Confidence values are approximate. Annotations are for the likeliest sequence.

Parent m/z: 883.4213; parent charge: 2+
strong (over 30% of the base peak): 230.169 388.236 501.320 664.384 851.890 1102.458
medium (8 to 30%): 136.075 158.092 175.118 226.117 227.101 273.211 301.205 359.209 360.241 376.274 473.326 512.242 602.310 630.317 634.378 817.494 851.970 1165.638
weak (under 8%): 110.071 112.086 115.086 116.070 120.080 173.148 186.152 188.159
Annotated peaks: y1 +R (175.118) | y5 (630.317) | y9 (1102.458) | b1 +(tmt)-A (301.205) | b2 +S (388.236) | b3 +L (501.320) | b4 +Y (664.384) | y1-NH3 (158.092) | y4-NH3 (512.242) | a1 (273.211) | a2 (360.241) | a3 (473.326) | PQ internal (226.117) | PE internal (227.101) | immonium R-NH3 (112.086) | immonium Y (136.075) | cleaved tag (230.169)
Peptide: (tmt)-ASLYPC(mmts)PETPQER
Confidence in the match: 0.99
Monoisotopic mass: 1764.8378 Da | Error: -5.5 ppm | Observed mass: 1764.828 Da

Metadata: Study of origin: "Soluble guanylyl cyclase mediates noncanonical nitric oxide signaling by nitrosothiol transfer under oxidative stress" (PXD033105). Species listed for the study: Mus musculus and Rattus norvegicus. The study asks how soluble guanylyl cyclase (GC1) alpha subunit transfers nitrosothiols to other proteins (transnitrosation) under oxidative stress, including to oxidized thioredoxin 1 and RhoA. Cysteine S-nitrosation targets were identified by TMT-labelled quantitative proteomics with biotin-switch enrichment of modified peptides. Digestion protease: trypsin. Instrument of acquisition: Q Exactive HF.